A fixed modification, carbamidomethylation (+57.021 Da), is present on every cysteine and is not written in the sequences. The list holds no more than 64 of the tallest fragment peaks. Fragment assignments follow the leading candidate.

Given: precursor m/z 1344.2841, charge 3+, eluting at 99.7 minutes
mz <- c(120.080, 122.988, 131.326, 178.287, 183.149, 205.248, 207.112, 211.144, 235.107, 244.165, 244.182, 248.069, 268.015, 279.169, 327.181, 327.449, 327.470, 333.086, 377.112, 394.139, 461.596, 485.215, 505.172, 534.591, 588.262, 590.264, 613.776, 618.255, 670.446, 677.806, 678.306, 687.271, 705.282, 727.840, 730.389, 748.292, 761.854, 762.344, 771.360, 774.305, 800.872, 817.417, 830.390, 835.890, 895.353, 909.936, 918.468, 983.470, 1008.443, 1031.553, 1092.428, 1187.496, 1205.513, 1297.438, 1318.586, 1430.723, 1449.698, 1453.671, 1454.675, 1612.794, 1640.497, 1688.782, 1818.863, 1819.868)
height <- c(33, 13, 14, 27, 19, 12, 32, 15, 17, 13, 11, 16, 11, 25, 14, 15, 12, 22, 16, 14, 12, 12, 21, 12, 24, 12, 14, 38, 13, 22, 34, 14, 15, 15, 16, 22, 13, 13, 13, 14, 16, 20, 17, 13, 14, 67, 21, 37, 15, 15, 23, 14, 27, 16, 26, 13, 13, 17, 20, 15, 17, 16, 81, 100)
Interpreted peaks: imm(F) (120.08), internal PL-CO (183.15), internal SF-CO (207.11), internal PL (211.14), internal SF (235.11), b2 (248.07), y2 (279.17), internal CGD (333.09), b3 (377.11), internal PLCN (485.22), b4 (505.17), b5 (618.26), b6-H2O (687.27), b6 (705.28), y6 (730.39), b7-H2O (774.31), y7 (817.42), y16 2+ (909.94), y8 (918.47), y17 2+ (983.47), y9 (1031.55), b10 (1092.43), b11-H2O (1187.50), b11 (1205.51), b12 (1318.59), y16 (1818.86), y16 isotope (1819.87)
Peptide: CSEQLSSGQDILCGDSSGALFPLCNSSELTSHQVSFL, very likely
Chemical formula: C168H264N46O63S3
Calculated monoisotopic mass: 4029.8030 Da
Precursor mass error: +6.8 ppm
Cleavages seen: 15 of 36
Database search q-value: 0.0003
Protein: Isoform 2 of Protocadherin gamma-B4 (PCDHGB4, Q9UN71-2)
Observed mass: 4029.830 Da
Order taken from the database: C1-S2, S7-D10, C13-L20, P22-E28, H32-S35, F36-L37

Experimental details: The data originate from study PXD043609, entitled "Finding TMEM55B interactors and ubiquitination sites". The sample originates from Homo sapiens. Conditions of this sample: strain: U2OS; material: cells; genotype: overexpression of TMEM55B-GFP; extract: GFP immunoprecipitation, gel bands. The proteins underwent trypsin digestion. Run on Orbitrap Fusion Lumos, fragmented with HCD.